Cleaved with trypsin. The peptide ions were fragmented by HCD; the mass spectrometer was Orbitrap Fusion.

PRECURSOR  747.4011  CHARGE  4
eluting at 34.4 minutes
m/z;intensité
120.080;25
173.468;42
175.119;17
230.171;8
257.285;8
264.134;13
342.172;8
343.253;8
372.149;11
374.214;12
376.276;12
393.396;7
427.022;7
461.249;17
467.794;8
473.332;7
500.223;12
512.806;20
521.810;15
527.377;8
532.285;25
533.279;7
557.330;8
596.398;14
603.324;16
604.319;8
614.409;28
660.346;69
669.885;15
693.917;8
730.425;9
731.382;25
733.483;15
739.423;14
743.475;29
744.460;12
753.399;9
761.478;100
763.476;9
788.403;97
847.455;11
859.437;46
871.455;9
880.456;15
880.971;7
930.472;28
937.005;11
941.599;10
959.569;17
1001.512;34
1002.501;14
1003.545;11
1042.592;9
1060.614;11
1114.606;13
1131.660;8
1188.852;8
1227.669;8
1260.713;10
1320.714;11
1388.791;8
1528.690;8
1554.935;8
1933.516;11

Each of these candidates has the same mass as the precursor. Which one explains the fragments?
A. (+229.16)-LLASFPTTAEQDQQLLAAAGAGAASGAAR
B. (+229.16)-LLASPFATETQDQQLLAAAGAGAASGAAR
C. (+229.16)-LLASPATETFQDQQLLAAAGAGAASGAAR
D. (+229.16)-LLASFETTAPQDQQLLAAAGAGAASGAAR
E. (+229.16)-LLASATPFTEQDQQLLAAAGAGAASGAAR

A.

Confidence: 99%
Peak assignments:
| m/z | ion |
|---|---|
| 175.119 | y1 |
| 374.214 | y4 |
| 461.249 | y5 |
| 532.285 | y6 |
| 603.324 | y7 |
| 660.346 | y8 |
| 731.382 | y9 |
| 788.403 | y10 |
| 859.437 | y11 |
| 930.472 | y12 |
| 1001.512 | y13 |
| 1114.606 | y14 |
| 1227.669 | y15 |
| 343.253 | b1 |
| 527.377 | b3 |
| 614.409 | b4 |
| 761.478 | b5 |
| 959.569 | b7 |
| 1060.614 | b8 |
| 1131.660 | b9 |
| 1260.713 | b10 |
| 596.398 | b4-H2O |
| 743.475 | b5-H2O |
| 733.483 | a5 |
| 120.080 | imm(F) |
| 230.171 | tag ion |